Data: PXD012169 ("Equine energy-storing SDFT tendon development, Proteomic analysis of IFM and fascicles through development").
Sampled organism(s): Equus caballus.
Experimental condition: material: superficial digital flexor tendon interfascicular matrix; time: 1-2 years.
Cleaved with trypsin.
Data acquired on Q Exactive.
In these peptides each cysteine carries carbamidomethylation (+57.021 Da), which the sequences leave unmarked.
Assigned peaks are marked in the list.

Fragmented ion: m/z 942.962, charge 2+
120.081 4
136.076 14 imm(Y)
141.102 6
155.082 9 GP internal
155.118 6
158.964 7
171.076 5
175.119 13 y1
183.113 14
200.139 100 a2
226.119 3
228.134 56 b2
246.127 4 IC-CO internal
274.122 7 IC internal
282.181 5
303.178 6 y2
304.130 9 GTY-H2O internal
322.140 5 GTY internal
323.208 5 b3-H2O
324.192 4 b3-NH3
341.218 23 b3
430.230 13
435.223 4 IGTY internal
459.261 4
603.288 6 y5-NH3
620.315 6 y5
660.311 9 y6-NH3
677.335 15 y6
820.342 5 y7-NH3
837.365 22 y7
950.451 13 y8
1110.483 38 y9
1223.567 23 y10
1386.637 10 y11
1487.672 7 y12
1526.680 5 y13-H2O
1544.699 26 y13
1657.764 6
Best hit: NLIGTYICICGPGYQR (confidence 99%)
Molecular formula: C82H129N23O24S2
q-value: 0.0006
Protein match: Fibrillin-1 (FBN1, F7CKI7)
Measured neutral mass: 1883.909 Da
Residues the ladder does not order: N1-L2, P12-Y14